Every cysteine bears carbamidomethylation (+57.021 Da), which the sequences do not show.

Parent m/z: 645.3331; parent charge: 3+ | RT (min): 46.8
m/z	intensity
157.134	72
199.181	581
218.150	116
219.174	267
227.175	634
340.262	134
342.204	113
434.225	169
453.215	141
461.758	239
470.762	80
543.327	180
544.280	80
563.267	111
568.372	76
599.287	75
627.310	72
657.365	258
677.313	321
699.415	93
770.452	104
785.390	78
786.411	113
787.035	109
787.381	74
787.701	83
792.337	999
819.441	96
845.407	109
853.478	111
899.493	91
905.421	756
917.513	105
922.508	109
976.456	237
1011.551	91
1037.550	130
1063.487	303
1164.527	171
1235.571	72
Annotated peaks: 218.150 y2 +AK, 434.225 y4 +SE, 563.267 y5 +E, 677.313 y6 +N, 792.337 y7 +D, 905.421 y8 +L, 453.215 y8(2+), 976.456 y9 +A, 1063.487 y10 +S, 1164.527 y11 +T, 1235.571 y12 +A, 227.175 b2 +IL, 340.262 b3 +L, 568.372 b5 +LD, 699.415 b6 +M, 770.452 b7 +A, 845.407 y16-H2O(2+), 853.478 b8-H2O, 1011.551 b10-H2O, 199.181 a2, 342.204 int. LLD
Likeliest peptide: ILLLDMATSALDNESEAK
How sure: almost certain, 99%
Mods: none
Formula: C82H140N20O31S
Calculated monoisotopic mass: 1932.9714 Da
Precursor error: +3.1 ppm
Backbone bonds with an ion: 13 of 17
Protein: Bile salt export pump (Abcb11, Q9QY30)
Residues: 579-596
Taxon: Mus musculus
Precursor neutral mass: 1932.977 Da
Stretches of unproven order: L4-D5, S15-E16, A17-K18

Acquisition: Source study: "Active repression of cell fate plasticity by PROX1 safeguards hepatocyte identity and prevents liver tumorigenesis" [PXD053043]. Source species: Mus musculus. Protease used: trypsin. The measurements used Orbitrap Exploris 480 as the mass spectrometer and HCD for fragmentation.